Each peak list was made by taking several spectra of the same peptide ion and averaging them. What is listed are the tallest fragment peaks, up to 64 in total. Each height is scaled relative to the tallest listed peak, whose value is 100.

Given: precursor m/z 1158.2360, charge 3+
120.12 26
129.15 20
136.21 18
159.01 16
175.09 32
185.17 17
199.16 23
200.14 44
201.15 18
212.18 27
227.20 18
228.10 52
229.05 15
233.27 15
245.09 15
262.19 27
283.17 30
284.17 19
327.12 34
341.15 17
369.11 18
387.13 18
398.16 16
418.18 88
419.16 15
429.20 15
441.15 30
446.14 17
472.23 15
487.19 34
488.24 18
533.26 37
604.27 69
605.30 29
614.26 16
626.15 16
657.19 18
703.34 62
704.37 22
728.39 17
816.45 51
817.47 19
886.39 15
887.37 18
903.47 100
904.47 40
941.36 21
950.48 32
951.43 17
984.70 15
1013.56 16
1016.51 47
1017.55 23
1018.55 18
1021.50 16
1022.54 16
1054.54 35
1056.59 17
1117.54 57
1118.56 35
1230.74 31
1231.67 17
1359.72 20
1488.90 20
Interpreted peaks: y1 175.09, y2 262.19, y4 418.18, y5 533.26, y6 604.27, y7 703.34, y8 816.45, y9 903.47, y10 1016.51, y11 1117.54, y12 1230.74, y13 1359.72, y14 1488.90, b2 228.10, b3 327.12, b4 441.15, b10 941.36, b11 1054.54, y2-17 245.09, y9-17 886.39, a2 200.14, y4 isotope 419.16, y6 isotope 605.30, y7 isotope 704.37, y8 isotope 817.47, y9 isotope 904.47, y10 isotope 1017.55, y11 isotope 1118.56, y12 isotope 1231.67
Possible peptides:
1) NIVNPSSTGAILC[+57.0215]GPN[+0.9840]EMQEELTLSLVADGVSR (possible)
2) NIVNPSSTGAILC[+57.0215]GPNEMQ[+0.9840]EELTLSLVADGVSR (possible)
These differ only in where the modification sits.

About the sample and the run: Organism of origin: Zea mays. Fragmentation was done with HCD. Low-resolution MS/MS; allow 0.5 m/z on fragment masses.